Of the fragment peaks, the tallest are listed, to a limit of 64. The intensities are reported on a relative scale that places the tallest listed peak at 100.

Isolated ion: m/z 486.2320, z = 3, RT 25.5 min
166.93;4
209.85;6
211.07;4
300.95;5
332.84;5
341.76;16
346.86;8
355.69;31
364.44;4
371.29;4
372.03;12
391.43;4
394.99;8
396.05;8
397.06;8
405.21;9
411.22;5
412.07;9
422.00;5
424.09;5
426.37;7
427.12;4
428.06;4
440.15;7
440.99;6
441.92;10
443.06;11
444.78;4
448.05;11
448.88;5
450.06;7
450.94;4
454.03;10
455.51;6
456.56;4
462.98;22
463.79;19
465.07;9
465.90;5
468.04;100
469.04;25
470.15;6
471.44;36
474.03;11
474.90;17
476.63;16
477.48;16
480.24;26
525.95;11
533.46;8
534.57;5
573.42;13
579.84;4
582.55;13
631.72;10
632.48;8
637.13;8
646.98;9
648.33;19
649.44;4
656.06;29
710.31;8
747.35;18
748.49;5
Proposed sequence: (+57.02)-HSQYHVDGSLEK, 70%
Precursor neutral mass: 1455.674 Da
Marked peaks: 533.46 -> y5; 648.33 -> y6; 747.35 -> y7; 443.06 -> y8(2+); 573.42 -> b4; 710.31 -> b5; 355.69 -> b5(2+); 405.21 -> b6(2+); 462.98 -> b7(2+); 656.06 -> b11(2+); 371.29 -> y3-18; 525.95 -> b9-18(2+); 582.55 -> b10-18(2+); 646.98 -> b11-18(2+); 649.44 -> y6 iso1; 748.49 -> y7 iso1

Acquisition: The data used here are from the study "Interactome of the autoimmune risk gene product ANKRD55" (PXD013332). In terms of species, the sample is from Homo sapiens. Experimental condition: strain: HEK293; material: cells; genotype: overexpression of FLAG-ANKRD55 isoform 001; extract: nuclear extract, FLAG immunoprecipitate; method: nanoLC-MS/MS, LTQ Orbitrap XL, DDA CID. Protein cleavage by trypsin. The data were collected using CID fragmentation. Expect fragment mass errors of up to 0.5 m/z.